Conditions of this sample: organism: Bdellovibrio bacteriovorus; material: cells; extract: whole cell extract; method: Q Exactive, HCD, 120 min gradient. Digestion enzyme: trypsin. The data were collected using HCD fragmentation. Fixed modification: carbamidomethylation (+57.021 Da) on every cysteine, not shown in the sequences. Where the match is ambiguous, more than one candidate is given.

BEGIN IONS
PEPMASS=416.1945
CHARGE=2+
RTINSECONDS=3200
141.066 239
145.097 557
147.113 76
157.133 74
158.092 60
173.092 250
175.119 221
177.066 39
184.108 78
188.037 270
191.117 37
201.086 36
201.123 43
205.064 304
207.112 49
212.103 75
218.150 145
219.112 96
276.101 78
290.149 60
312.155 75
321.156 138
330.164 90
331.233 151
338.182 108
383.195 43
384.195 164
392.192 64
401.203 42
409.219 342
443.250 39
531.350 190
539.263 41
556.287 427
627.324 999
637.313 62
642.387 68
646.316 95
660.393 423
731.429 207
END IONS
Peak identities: b2-CH4SO (141.066) | y1-NH3 (158.092) | y1 (175.119) | internal AF-CO (191.117) | b2 (205.064) | b3-CH4SO (212.103) | internal AF (219.112) | b3 (276.101) | internal AFA (290.149) | y2-NH3 (321.156) | y2 (338.182) | precursor-CH4SO(2+) (384.195) | y3-NH3 (392.192) | y3 (409.219) | y4-NH3 (539.263) | y4 (556.287) | y5 (627.324)
Suggested sequence: GM(ox)AFAYR (prob. 0.99)
Precursor mass error: -0.1 ppm; Cleavages seen: 5 of 6; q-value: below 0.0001; From protein: Large ribosomal subunit protein bL20 (rplT, Q6MMK3); Taxon: Bdellovibrio bacteriovorus; Residues the ladder does not order: G1-M2